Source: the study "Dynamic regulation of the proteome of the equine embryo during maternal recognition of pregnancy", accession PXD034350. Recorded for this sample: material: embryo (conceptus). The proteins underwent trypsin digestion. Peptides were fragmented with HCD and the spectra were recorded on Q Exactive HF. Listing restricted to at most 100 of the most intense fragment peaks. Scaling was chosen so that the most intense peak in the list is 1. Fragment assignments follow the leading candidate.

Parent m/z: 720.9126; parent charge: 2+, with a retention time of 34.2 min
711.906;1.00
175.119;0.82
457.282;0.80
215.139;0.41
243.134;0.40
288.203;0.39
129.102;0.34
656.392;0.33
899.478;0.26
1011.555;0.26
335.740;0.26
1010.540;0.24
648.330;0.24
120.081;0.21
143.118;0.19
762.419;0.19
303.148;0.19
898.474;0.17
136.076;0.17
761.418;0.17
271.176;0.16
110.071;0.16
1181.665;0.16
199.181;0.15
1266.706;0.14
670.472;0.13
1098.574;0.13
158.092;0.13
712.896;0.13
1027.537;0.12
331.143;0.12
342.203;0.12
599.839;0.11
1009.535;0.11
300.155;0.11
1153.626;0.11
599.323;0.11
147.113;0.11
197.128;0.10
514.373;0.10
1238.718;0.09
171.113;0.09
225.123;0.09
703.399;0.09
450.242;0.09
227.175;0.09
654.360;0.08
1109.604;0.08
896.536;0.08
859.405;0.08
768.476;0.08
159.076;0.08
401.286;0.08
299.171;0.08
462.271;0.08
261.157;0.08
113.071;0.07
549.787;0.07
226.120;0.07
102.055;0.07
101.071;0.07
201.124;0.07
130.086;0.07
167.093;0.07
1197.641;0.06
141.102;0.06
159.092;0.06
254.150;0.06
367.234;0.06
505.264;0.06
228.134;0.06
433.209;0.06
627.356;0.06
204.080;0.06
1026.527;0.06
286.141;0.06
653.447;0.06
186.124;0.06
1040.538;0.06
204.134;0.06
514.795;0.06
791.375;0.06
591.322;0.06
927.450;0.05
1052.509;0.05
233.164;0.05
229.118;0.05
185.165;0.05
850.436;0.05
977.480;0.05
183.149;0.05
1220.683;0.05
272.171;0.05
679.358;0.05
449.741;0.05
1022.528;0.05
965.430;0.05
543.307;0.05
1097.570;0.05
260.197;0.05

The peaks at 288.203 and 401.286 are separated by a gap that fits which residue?
gap=113.083; residue=leucine or isoleucine (L/I); residue mass=113.084

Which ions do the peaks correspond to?
y1	175.119
y2	288.203
y3	401.286
y4	514.373
y5	670.472
y7++	457.282
y8++	514.795
y11++	656.392
b2	243.134
b3	300.155
b8	927.450
b9	1040.538
b10	1153.626
b11	1266.706
y1-NH3	158.092
y2-NH3	271.176
y5-NH3	653.447
y6-NH3	768.476
y7-NH3	896.536
y8-NH3	1011.555
y10-NH3	1181.665
b2-H2O	225.123
b9-H2O	1022.528
a1	102.055
a2	215.139
a11	1238.718
p-H2O++	711.906
int(LG-CO)	143.118
int(LG)	171.113
int(II-CO)	199.181
int(LD-CO)	201.124
int(II)	227.175
int(LD)	229.118
int(GLD)	286.141
imm(Q)	101.071

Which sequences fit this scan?
ELGLDQDRIIIR
Estimated confidence: 99%

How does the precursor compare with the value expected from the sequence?
The m/z should be 720.9121 in theory, so the error is +0.7 ppm.

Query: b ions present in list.
b2, b3, b8, b9, b10 and b11.

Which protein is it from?
D-dopachrome decarboxylase (DDT, F6VPI8), residues 88 to 99.

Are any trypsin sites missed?
Missed cleavages: 1; C-terminal to R8.